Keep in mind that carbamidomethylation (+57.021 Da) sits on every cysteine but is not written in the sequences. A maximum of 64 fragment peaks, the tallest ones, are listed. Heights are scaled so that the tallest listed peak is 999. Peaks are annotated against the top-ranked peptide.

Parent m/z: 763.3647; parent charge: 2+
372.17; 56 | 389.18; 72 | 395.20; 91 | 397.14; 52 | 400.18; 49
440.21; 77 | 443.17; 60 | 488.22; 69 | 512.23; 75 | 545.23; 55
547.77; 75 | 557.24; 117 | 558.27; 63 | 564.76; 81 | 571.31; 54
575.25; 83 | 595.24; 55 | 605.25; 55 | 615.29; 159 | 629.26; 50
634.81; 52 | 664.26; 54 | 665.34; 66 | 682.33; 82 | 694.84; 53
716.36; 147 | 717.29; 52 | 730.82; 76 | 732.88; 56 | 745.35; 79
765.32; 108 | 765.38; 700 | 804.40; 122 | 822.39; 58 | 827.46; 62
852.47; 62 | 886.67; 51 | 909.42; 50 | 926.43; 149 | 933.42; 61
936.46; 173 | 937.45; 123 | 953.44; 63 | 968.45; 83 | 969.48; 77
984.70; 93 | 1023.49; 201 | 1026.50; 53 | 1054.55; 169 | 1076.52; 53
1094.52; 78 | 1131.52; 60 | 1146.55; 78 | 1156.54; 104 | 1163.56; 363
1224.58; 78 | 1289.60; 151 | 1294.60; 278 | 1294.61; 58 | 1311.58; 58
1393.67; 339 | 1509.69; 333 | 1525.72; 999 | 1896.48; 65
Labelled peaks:
m/z 968.45: y10
m/z 1131.52: y11
m/z 1289.60: y13
m/z 694.84: y14 2+
m/z 395.20: b4
m/z 558.27: b5
m/z 615.29: b6
m/z 969.48: b10
m/z 1163.56: b12
m/z 1294.60: b13
m/z 1393.67: b14
m/z 1525.72: precursor
m/z 389.18: internal AYGP
Potential peptides: {"HVSAYGPGLSHGMVN": "secure, 99%"}
Calculated monoisotopic mass: 1524.7143 Da | Error: +0.3 ppm | Matched intensity: 36% | Bond coverage: 9 of 14 | Protein: Filamin-C (FLNC, Q14315) | Peptide ends: one end was not made by the enzyme | Residues whose order the peaks leave open: S3-A4, P7-S10, H11-G12

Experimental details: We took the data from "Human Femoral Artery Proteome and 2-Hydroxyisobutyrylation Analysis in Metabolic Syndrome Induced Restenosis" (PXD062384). The biological source of the sample is Homo sapiens. Digestion protease: trypsin. The instrument used was timsTOF Pro. Note that fragments of known charge are reported as if singly charged.